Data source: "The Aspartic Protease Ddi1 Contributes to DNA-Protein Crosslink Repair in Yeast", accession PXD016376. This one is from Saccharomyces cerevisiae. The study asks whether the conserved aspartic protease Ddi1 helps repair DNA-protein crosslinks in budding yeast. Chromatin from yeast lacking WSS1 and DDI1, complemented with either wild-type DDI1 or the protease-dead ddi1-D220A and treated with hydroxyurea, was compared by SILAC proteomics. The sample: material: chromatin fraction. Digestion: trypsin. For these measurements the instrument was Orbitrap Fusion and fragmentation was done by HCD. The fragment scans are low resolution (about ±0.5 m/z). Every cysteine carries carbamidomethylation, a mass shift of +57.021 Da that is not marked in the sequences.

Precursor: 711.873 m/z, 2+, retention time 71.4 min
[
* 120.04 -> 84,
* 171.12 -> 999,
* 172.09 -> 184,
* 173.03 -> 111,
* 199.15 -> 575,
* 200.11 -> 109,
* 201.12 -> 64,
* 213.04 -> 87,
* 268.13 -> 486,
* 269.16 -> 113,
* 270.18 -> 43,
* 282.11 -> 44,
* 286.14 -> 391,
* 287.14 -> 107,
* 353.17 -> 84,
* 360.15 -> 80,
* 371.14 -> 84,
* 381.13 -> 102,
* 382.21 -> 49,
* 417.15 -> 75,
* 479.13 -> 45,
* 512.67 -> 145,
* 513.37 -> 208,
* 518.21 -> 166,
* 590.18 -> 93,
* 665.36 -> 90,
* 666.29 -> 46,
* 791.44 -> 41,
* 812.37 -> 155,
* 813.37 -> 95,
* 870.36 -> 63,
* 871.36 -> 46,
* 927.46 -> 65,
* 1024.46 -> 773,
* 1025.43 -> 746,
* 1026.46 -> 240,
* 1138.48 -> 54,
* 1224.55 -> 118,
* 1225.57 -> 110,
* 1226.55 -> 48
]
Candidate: VVSLPDFFTFDK[Label:13C(6)15N(2)]
How sure: 99%
Not ruled out: -
Chemical formula: C63[13C]6H99N11[15N]2O19
Calculated mass: 1421.7322 Da
Bonds covered: 8 of 11
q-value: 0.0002
Species: Saccharomyces cerevisiae
Measured neutral mass: 1421.731 Da
Order not shown by the fragments: F10-K12
Peak assignments: 120.04 = immonium F, 171.12 = a2+, 199.15 = b2+, 268.13 = b3-H2O+, 286.14 = b3+, 371.14 = a4+, 381.13 = b4-H2O+, 417.15 = y3+, 512.67 = y8++, 518.21 = y4+, 665.36 = y5+, 666.29 = y5+ isotope, 812.37 = y6+, 813.37 = y6+ isotope, 927.46 = y7+, 1024.46 = y8+, 1224.55 = y10+, 1225.57 = y10+ isotope